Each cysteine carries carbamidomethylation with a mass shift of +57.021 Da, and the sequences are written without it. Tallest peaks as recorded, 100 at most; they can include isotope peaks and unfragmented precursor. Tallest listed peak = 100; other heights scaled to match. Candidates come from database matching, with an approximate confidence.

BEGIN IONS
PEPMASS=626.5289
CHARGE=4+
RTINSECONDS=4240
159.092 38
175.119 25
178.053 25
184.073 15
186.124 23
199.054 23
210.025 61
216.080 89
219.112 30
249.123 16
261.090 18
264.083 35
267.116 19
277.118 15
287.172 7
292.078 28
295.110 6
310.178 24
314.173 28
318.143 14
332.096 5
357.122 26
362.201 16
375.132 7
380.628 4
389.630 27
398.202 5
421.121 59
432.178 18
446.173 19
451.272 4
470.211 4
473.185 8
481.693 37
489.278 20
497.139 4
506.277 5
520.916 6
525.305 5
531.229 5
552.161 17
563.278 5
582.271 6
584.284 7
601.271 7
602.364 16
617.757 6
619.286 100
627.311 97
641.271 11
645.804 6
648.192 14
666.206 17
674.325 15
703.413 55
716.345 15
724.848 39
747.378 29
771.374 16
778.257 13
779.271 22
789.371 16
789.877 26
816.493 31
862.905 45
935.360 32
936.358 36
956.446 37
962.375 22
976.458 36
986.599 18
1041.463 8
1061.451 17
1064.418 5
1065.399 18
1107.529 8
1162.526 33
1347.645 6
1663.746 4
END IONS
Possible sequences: {"CMEMNLFETGKWNDKPCSQK": "near certain"}
Modified residues: only the fixed ones | Chemical formula: C105H163N29O34S4 | Monoisotopic mass: 2502.0800 Da | Share of listed intensity explained: 35% | Backbone bonds with an ion: 13 of 19 | Protein's organism: Salmo salar
Annotation: imm. W 159.092 | a(2) 264.083 | int. TGK 287.172 | b(2) 292.078 | int. EMN-18 357.122 | y(3) 362.201 | int. EMN 375.132 | b(3) 421.121 | b(4) 552.161 | y(5)-18 601.271 | y(5) 619.286 | b(5)-18 648.192 | b(5) 666.206 | y(11)(2+) 674.325 | y(12)(2+) 724.848 | y(6) 747.378 | y(13)(2+) 789.371 | y(13)(2+) 13C 789.877 | y(14)(2+) 862.905 | y(8) 976.458 | y(9) 1162.526 | y(11) 1347.645

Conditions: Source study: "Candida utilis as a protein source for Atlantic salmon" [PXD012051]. Derived from Salmo salar. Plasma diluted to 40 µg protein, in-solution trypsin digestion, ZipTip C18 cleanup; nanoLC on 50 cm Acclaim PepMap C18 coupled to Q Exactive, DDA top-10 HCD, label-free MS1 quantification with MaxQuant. Experimental condition: material: blood plasma. Protein cleavage by trypsin. Measured on Q Exactive.